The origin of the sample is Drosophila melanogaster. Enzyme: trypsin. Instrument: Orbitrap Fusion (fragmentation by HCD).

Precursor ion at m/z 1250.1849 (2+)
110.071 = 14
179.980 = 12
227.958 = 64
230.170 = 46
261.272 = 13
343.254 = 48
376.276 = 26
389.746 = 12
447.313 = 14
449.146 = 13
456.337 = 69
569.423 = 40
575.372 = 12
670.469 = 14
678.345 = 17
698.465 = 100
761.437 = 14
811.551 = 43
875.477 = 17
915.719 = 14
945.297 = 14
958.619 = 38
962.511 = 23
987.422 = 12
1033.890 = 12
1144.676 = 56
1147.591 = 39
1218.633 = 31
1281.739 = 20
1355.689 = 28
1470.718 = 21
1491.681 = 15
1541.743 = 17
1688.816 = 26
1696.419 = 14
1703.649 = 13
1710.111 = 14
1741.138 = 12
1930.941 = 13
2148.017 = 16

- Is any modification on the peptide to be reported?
  Yes, the peptide bears a TMT 6/10/11-plex tag on the N-terminus and a TMT 6/10/11-plex tag on K20.

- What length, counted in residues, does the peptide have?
  Its length is 20 residues.

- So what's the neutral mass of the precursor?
  2498.355 Da, where the mass equals 2 times (m/z − 1.00728).

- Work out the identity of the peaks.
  [(376.276, "y1"), (447.313, "y2"), (575.372, "y3"), (761.437, "y5"), (875.477, "y7"), (962.511, "y8"), (1147.591, "y10"), (1218.633, "y11"), (1355.689, "y12"), (678.345, "y12²⁺"), (1470.718, "y13"), (1541.743, "y14"), (1688.816, "y15"), (1930.941, "y17"), (343.254, "b1"), (456.337, "b2"), (569.423, "b3"), (698.465, "b4"), (811.551, "b5"), (958.619, "b6"), (1144.676, "b8"), (1281.739, "b9"), (670.469, "a4"), (110.071, "imm. H"), (230.170, "intact tag")]

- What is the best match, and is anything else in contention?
  [TMT6plex]-LLIEIFADHAGQSGGGEQAK[TMT6plex] - almost certain, 99%

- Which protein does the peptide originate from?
  Myosin heavy chain, muscle (Mhc, P05661), residues 616 to 635 (not unique: other genes encoding it, 2).